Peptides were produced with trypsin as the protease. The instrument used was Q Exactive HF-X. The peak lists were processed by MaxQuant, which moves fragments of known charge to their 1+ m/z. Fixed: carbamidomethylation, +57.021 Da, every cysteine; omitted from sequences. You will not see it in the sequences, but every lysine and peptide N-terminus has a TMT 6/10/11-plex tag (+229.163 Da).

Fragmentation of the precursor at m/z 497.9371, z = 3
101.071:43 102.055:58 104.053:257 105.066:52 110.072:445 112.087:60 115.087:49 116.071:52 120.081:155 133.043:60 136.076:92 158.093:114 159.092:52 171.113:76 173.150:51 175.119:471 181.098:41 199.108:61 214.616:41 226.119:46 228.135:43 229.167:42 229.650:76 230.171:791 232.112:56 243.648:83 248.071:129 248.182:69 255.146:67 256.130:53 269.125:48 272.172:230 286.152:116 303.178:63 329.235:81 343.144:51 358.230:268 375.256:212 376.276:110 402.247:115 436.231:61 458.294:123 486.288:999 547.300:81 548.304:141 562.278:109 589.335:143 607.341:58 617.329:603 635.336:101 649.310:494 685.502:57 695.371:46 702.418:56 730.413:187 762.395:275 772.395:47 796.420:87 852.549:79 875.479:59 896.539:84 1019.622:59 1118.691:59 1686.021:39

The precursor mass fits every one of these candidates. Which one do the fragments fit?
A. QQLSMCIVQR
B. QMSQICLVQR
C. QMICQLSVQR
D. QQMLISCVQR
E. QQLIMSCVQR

QQMLISCVQR, labeled D.

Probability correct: 0.99
Fragment annotation:
  101.07 imm. Q
  104.05 imm. M
  112.09 imm. R-17
  133.04 imm. C(cam)
  158.09 y1-17
  175.12 y1
  228.14 internal VQ
  230.17 intact tag
  248.07 internal SC
  286.15 y2-17
  303.18 y2
  358.23 b1
  402.25 y3
  458.29 a2
  486.29 b2
  562.28 y4
  589.34 a3
  617.33 b3
  649.31 y5
  702.42 a4
  730.41 b4
  762.40 y6
  875.48 y7